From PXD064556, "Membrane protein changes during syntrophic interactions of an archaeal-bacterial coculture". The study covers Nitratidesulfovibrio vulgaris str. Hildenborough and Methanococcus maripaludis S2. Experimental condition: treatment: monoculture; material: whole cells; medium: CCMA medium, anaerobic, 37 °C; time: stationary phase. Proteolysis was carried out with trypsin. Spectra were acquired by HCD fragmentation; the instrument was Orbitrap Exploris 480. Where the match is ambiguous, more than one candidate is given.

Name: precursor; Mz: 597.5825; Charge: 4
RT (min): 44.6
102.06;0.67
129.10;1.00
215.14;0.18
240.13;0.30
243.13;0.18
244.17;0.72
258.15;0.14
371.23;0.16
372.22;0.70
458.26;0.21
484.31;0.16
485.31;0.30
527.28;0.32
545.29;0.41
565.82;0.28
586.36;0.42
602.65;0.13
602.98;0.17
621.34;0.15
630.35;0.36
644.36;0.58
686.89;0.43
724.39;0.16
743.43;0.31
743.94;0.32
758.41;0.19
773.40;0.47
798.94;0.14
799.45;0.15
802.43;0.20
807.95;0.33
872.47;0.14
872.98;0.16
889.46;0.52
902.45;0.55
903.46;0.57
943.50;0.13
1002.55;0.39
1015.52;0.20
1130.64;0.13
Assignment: KESLSVEELIEKISSETIGAPK
Match confidence: 99%
Modified residues: none | Elemental formula: C104H179N25O38 | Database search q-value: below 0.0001 | Source protein: Threonine--tRNA ligase (thrS, Q6M057) | Order not fixed by the main ion series: K1-E2, S3-L4, S15-E16, G19-A20, P21-K22
Marked peaks: imm(E) at 102.06; y1-H2O+ at 129.10; internal TI at 215.14; b2-H2O+ at 240.13; internal EL at 243.13; y2+ at 244.17; b2+ at 258.15; internal IEK at 371.23; y4+ at 372.22; b4+ at 458.26; internal LIEK at 484.31; y5+ at 485.31; b5-H2O+ at 527.28; b5+ at 545.29; y11++ at 565.82; y6+ at 586.36; y12-H2O++ at 621.34; y12++ at 630.35; b6+ at 644.36; y13++ at 686.89; y14++ at 743.43; y14++ isotope at 743.94; b7+ at 773.40; y15-H2O++ at 798.94; y15-NH3++ at 799.45; y8+ at 802.43; y15++ at 807.95; y16++ at 872.47; y16++ isotope at 872.98; y9+ at 889.46; b8+ at 902.45; y10+ at 1002.55; b9+ at 1015.52; y11+ at 1130.64